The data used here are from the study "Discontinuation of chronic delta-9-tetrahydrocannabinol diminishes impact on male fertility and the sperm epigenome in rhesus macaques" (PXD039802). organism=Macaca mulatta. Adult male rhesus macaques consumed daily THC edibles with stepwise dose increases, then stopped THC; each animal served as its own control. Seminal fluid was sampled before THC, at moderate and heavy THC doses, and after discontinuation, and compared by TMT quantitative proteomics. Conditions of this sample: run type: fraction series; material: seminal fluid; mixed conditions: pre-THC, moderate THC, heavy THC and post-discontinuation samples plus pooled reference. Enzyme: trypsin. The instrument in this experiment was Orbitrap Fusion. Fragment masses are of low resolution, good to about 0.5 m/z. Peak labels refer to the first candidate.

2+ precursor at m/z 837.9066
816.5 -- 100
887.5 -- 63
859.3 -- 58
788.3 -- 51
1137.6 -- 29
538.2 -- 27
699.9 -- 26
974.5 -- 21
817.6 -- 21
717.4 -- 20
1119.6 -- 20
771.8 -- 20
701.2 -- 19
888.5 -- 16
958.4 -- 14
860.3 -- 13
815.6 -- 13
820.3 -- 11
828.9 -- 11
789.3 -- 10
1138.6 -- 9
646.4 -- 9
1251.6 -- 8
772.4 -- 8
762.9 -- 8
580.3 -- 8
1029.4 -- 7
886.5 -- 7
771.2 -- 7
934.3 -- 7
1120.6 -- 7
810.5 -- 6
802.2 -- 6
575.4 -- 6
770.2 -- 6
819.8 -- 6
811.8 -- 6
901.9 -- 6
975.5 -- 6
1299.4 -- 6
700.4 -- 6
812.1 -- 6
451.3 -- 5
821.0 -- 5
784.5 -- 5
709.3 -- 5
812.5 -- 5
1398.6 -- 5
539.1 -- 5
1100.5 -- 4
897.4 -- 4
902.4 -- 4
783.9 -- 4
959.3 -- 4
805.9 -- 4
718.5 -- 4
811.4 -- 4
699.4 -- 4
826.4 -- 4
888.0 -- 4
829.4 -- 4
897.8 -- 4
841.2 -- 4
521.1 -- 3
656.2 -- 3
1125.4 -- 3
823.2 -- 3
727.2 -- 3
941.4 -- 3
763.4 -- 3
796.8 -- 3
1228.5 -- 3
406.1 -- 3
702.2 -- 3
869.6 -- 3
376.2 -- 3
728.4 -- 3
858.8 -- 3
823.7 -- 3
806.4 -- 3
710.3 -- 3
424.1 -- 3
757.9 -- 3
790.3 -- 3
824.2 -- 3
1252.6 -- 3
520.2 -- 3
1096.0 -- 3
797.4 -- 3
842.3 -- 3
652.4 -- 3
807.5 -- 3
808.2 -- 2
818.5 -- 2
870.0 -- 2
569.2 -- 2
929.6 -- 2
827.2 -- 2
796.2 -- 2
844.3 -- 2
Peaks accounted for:
| m/z | ion |
|---|---|
| 424.1 | y4 |
| 538.2 | y5 |
| 701.2 | y6 |
| 788.3 | y7 |
| 859.3 | y8 |
| 958.4 | y9 |
| 1029.4 | y10 |
| 1100.5 | y11 |
| 1228.5 | y12 |
| 1299.4 | y13 |
| 376.2 | b1 |
| 575.4 | b3 |
| 646.4 | b4 |
| 717.4 | b5 |
| 816.5 | b6 |
| 887.5 | b7 |
| 974.5 | b8 |
| 1137.6 | b9 |
| 1251.6 | b10 |
| 1398.6 | b11 |
| 406.1 | y4-H2O |
| 521.1 | y5-NH3 |
| 770.2 | y7-H2O |
| 771.2 | y7-NH3 |
| 699.4 | b5-H2O |
| 700.4 | b5-NH3 |
| 1119.6 | b9-H2O |
| 828.9 | prec-H2O++ |
| 539.1 | y5 13C |
| 702.2 | y6 13C |
| 718.5 | b5 13C |
| 789.3 | y7 13C |
| 817.6 | b6 13C |
| 860.3 | y8 13C |
| 959.3 | y9 13C |
| 975.5 | b8 13C |
| 1138.6 | b9 13C |
| 1252.6 | b10 13C |
Proposed sequence: [+304.2071]-AAQAAVASYNM[+15.9949]GSN, probability 0.99
Mods: a TMTpro tag on the N-terminus and oxidation on M11
Elemental formula: C63[13C]7H112N18[15N]2O25S
Theoretical neutral mass: 1673.8004 Da
Mass error: -1.0 ppm
Bond coverage: 11 of 13
Specificity: one end was not made by the enzyme